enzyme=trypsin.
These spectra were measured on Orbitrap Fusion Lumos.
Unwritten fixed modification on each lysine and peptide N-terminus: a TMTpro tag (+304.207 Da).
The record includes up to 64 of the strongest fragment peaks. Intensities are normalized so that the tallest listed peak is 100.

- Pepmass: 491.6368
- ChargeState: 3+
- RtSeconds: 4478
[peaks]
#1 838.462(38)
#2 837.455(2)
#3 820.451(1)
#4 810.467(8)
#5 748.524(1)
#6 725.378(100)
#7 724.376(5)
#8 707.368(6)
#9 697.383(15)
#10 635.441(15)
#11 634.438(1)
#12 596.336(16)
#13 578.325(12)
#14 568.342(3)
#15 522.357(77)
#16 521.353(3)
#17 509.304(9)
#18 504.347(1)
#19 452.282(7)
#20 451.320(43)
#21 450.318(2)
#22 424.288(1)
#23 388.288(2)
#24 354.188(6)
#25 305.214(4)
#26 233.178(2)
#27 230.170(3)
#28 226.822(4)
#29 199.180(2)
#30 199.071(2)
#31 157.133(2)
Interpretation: FGSELLAK, 0.99
PTMs: only the fixed ones | Calculated mass: 1471.8896 Da | Precursor mass error: -0.7 ppm | Cleavages seen: 7 of 7 | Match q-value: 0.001
Fragment ions:
| m/z | ion |
|---|---|
| 305.21 | cleaved tag |
| 424.29 | a1 |
| 451.32 | y1 |
| 452.28 | b1 |
| 504.35 | y2-H2O |
| 509.30 | b2 |
| 522.36 | y2 |
| 568.34 | a3 |
| 578.33 | b3-H2O |
| 596.34 | b3 |
| 635.44 | y3 |
| 697.38 | a4 |
| 707.37 | b4-H2O |
| 725.38 | b4 |
| 748.52 | y4 |
| 810.47 | a5 |
| 820.45 | b5-H2O |
| 838.46 | b5 |